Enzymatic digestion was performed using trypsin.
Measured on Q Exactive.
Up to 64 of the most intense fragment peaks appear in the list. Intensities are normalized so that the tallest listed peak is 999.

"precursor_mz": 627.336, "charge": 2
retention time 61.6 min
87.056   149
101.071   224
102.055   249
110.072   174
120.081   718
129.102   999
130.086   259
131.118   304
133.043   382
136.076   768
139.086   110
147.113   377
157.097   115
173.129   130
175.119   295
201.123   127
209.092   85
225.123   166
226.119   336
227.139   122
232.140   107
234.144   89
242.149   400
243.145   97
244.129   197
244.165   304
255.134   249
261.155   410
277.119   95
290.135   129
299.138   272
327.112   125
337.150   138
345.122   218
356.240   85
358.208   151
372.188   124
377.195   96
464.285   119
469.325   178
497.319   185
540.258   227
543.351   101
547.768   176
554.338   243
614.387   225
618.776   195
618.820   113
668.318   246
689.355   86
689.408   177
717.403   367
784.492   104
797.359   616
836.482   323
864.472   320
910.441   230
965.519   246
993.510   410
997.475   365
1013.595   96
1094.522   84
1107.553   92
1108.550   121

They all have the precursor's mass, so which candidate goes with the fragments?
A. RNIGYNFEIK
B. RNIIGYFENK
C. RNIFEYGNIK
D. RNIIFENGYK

RNIIGYFENK, listed as B. How many b and y ions does each candidate match? 2 for A, 8 for B, 2 for C and 3 for D.

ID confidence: near certain
Ion assignments: [(147.113, "y1"), (261.155, "y2"), (497.319, "b4"), (554.338, "b5"), (717.403, "b6"), (864.472, "b7"), (993.510, "b8"), (1107.553, "b9"), (129.102, "y1-H2O"), (130.086, "y1-NH3"), (243.145, "y2-H2O"), (244.129, "y2-NH3"), (372.188, "y3-H2O"), (356.240, "a3"), (469.325, "a4"), (689.408, "a6"), (836.482, "a7"), (965.519, "a8"), (618.820, "p-NH3²⁺"), (87.056, "N immonium"), (102.055, "E immonium"), (120.081, "F immonium"), (136.076, "Y immonium"), (1108.550, "b9+i")]
Probably co-isolated: LQQTAVAVSLPK/2 at m/z 627.87, with b2 242.149, y2 244.165, y5 543.351, y6 614.387, y8 784.492, y10 1013.595